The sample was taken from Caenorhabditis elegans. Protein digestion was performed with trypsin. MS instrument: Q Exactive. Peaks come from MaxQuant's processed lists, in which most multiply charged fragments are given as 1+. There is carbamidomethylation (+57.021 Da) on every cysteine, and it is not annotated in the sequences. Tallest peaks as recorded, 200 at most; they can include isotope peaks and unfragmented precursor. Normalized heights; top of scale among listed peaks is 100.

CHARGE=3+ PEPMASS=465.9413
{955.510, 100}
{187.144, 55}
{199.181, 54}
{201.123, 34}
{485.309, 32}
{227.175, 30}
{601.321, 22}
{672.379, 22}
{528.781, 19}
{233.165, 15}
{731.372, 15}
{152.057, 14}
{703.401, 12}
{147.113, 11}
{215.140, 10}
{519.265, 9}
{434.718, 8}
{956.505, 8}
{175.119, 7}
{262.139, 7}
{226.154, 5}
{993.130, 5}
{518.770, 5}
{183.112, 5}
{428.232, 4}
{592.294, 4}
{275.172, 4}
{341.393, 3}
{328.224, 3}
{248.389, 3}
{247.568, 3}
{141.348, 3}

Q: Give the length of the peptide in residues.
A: 12 residues long.

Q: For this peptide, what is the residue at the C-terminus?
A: Lysine, K.

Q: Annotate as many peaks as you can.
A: y1 at 147.113 | y2 at 262.139 | y5 at 601.321 | y8 at 955.510 | y9++ at 528.781 | b2 at 227.175 | a2 at 199.181 | LT-CO internal at 187.144 | LT internal at 215.140 | PK internal at 226.154 | LLT internal at 328.224

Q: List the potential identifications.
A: LLLTPKEPELDK - 0.99